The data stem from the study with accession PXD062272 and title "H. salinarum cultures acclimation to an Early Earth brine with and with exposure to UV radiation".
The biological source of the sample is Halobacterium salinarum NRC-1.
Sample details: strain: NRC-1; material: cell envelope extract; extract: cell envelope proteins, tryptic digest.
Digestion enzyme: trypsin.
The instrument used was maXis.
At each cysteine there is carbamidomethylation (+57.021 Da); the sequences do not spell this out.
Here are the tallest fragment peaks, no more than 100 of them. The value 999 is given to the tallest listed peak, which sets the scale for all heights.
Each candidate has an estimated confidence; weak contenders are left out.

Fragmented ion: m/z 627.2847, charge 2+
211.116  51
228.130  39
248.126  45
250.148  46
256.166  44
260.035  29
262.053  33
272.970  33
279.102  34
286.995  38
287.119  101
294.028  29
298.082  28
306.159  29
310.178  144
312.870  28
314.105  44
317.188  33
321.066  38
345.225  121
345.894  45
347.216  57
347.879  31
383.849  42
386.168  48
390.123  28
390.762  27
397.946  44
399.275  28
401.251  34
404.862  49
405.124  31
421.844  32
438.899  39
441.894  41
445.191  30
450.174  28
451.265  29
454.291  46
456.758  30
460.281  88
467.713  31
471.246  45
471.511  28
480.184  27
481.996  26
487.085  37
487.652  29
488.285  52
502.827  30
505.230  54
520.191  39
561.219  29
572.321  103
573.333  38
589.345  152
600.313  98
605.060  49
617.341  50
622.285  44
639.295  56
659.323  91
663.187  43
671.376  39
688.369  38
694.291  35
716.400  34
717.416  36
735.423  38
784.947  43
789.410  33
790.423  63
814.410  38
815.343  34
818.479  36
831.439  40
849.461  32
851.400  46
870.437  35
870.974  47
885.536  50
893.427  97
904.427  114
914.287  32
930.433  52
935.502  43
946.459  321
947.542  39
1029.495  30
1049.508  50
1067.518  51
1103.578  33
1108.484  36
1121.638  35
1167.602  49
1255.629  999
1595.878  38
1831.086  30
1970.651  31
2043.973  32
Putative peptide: GEYDTDLDVAR
Match confidence: very likely
Competing matches: n/a
Modifications: none | Elemental formula: C52H80N14O22 | Matched intensity: 8% | From protein: Transducer protein Htr4 (htr4, P0DMI4) | Taxon: Halobacterium salinarum
Peaks accounted for:
ion	m/z
y3	345.23
y5	573.33
y6	688.37
y7	789.41
y8	904.43
y9	1067.52
y9-H2O	1049.51